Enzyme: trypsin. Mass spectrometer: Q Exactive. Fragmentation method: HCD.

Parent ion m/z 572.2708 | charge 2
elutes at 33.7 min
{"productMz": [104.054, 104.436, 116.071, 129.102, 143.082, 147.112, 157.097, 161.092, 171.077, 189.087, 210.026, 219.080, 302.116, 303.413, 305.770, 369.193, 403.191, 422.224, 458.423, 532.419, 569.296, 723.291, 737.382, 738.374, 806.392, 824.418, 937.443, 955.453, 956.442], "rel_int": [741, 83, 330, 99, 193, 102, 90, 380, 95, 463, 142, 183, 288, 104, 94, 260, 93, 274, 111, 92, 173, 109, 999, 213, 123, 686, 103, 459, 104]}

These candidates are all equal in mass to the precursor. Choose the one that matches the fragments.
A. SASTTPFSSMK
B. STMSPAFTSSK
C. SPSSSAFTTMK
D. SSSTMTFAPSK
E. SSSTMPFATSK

B
How many b and y ions match? 1 for A, 8 for B, 1 for C, 1 for D and 1 for E.

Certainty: very strong, 99%
Marked peaks:
y1 147.112
y4 422.224
y5 569.296
y7 737.382
y7^2 369.193
y8 824.418
y9 955.453
b2 189.087
y1-18 129.102
y8-18 806.392
y9-18 937.443
b2-18 171.077
b3-18 302.116
a2 161.092
internal MS 219.080
imm M 104.054